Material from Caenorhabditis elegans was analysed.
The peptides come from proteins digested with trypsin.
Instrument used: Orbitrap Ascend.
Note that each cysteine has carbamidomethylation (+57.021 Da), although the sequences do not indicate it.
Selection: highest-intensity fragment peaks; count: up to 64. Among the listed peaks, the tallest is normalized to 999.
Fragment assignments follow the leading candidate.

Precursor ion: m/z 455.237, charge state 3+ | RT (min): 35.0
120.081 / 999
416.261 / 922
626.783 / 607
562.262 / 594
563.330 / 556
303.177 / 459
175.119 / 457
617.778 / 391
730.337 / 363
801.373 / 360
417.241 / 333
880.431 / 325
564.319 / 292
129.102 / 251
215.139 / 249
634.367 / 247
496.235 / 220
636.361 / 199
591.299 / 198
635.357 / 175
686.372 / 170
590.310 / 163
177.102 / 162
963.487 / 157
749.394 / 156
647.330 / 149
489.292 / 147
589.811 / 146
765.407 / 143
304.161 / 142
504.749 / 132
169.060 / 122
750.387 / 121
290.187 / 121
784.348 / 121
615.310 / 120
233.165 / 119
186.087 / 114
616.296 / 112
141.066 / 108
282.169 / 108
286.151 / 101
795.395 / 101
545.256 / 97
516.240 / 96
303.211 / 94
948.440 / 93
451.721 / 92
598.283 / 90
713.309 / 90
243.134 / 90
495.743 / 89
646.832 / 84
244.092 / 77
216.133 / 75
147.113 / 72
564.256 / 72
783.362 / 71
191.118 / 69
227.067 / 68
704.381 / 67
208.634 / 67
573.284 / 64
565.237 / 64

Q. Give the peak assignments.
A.
  120.081 imm F
  169.060 b2-NH3
  175.119 y1
  186.087 b2
  208.634 y3^2
  216.133 SK internal
  282.169 y4^2
  286.151 y2-NH3
  303.177 y2
  416.261 y3
  516.240 b5
  563.330 y4
  589.811 y10^2
  590.310 y10^2 isotope
  598.283 b6-NH3
  615.310 b6
  634.367 y5
  646.832 y11^2
  713.309 b7-NH3
  730.337 b7
  749.394 y6
  783.362 b8-H2O
  784.348 b8-NH3
  801.373 b8
  948.440 b9
  963.487 y8

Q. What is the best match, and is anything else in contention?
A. ANSKDVDAFLQR
Est. probability: 0.99
Also possible: nothing close
Probably mixed in: IEDQDEFWKR/3 at m/z 455.89, with b2 243.134, y2 303.211, y3 489.292, y4 636.361, y5 765.407, y6 880.431